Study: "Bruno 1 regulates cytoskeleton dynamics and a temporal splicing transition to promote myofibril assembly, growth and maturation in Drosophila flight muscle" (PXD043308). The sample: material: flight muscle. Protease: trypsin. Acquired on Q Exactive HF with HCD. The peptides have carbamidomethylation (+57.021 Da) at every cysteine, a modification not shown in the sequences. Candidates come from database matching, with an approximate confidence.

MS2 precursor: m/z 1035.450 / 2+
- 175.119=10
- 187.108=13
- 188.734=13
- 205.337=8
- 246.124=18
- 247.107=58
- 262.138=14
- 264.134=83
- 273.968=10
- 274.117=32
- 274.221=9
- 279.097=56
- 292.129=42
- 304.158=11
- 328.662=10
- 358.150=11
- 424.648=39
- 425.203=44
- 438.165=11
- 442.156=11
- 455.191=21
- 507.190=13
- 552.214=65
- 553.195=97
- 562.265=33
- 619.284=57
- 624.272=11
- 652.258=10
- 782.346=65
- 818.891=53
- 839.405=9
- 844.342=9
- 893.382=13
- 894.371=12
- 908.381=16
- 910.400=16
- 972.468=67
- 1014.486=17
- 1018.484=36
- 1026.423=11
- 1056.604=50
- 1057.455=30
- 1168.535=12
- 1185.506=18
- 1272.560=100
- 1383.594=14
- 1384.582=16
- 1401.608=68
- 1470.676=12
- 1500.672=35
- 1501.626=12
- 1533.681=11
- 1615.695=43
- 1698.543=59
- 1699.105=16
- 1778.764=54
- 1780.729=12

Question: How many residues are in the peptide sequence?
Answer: The peptide has 16 residues.

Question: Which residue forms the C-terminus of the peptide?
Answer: Residue: lysine (K).

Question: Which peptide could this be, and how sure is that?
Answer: QYYDVESQFQYGHYDK (99%)

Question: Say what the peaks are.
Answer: 262.138 is y2 | 425.203 is y3 | 562.265 is y4 | 619.284 is y5 | 782.346 is y6 | 910.400 is y7 | 1272.560 is y10 | 1401.608 is y11 | 1500.672 is y12 | 1615.695 is y13 | 1778.764 is y14 | 292.129 is b2 | 455.191 is b3 | 893.382 is y7-NH3 | 1383.594 is y11-H2O | 1384.582 is y11-NH3 | 274.117 is b2-H2O | 438.165 is b3-NH3 | 552.214 is b4-H2O | 553.195 is b4-NH3 | 652.258 is b5-NH3 | 264.134 is a2 | 279.097 is internal YD | 358.150 is internal YGH

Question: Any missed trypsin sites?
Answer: None.

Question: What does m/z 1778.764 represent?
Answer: m/z 1778.764 is assigned as y14, that is, the last 14 residues (YDVESQFQYGHYDK), charge 1+.

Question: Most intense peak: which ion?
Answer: m/z: 1272.560 | Ion: y10 | Description: the last 10 residues (SQFQYGHYDK), charge 1+

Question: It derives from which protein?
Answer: Acetyl-CoA carboxylase, isoform A (Acc, A1Z784), residues 1129 to 1144.